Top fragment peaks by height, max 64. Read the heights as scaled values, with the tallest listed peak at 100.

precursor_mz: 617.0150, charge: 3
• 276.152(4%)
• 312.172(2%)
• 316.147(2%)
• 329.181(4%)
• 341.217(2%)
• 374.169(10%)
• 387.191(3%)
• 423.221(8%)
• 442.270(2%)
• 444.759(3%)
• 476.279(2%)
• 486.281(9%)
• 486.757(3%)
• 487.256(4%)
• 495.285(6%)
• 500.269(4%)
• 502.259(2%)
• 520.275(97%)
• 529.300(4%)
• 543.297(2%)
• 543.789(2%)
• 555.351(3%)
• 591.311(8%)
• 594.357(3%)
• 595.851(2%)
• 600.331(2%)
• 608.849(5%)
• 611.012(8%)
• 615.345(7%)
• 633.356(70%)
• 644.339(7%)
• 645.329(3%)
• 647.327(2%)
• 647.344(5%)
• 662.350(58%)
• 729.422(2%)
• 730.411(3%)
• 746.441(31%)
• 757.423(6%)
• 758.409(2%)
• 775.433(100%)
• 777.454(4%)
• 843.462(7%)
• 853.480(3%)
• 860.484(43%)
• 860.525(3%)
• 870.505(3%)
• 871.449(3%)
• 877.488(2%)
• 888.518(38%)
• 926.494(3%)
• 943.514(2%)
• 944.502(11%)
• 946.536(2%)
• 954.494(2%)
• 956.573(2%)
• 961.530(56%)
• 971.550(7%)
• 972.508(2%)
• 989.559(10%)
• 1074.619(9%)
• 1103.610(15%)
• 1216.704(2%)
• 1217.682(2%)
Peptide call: KFSLDALITNILPFEK - confident, 99%
Molecular formula: C88H141N19O24 | Theoretical neutral mass: 1848.0397 Da | Mass error: -8.9 ppm | Explained intensity: 92% | Backbone bonds with an ion: 11 of 15 | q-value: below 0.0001 | Protein: Alcohol dehydrogenase 1C (ADH1C, P00326) | Residues: 340-355 | Organism: Homo sapiens | Residues whose order the peaks leave open: K1-L4, E15-K16
Marked peaks:
• 276.152(4%) y2
• 312.172(2%) unassigned
• 316.147(2%) internal SLD
• 329.181(4%) internal ITN
• 341.217(2%) internal NIL
• 374.169(10%) internal PFE
• 387.191(3%) unassigned
• 423.221(8%) y3
• 442.270(2%) unassigned
• 444.759(3%) b8^2
• 476.279(2%) b4
• 486.281(9%) b9-H2O^2
• 486.757(3%) unassigned
• 487.256(4%) internal LPFE
• 495.285(6%) b9^2
• 500.269(4%) unassigned
• 502.259(2%) y4-H2O
• 520.275(97%) y4
• 529.300(4%) y9-NH3^2
• 543.297(2%) b10-H2O^2
• 543.789(2%) b10-NH3^2
• 555.351(3%) unassigned
• 591.311(8%) b5
• 594.357(3%) y10^2
• 595.851(2%) unassigned
• 600.331(2%) b11-NH3^2
• 608.849(5%) b11^2
• 611.012(8%) p-H2O^3
• 615.345(7%) y5-H2O
• 633.356(70%) y5
• 644.339(7%) b6-H2O
• 645.329(3%) b6-NH3
• 647.327(2%) unassigned
• 647.344(5%) unassigned
• 662.350(58%) b6
• 729.422(2%) y6-NH3
• 730.411(3%) unassigned
• 746.441(31%) y6
• 757.423(6%) b7-H2O
• 758.409(2%) b7-NH3
• 775.433(100%) b7
• 777.454(4%) unassigned
• 843.462(7%) y7-NH3
• 853.480(3%) unassigned
• 860.484(43%) y7
• 860.525(3%) a8
• 870.505(3%) b8-H2O
• 871.449(3%) unassigned
• 877.488(2%) unassigned
• 888.518(38%) b8
• 926.494(3%) unassigned
• 943.514(2%) y8-H2O
• 944.502(11%) y8-NH3
• 946.536(2%) unassigned
• 954.494(2%) unassigned
• 956.573(2%) unassigned
• 961.530(56%) y8
• 971.550(7%) b9-H2O
• 972.508(2%) unassigned
• 989.559(10%) b9
• 1074.619(9%) y9
• 1103.610(15%) b10
• 1216.704(2%) b11
• 1217.682(2%) unassigned

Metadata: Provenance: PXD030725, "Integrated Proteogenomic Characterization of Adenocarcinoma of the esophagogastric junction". Source species: Homo sapiens. Sample conditions: material: esophagogastric junction tissue. Enzyme used for proteolysis: trypsin. Measurements were performed with autoflex as the instrument.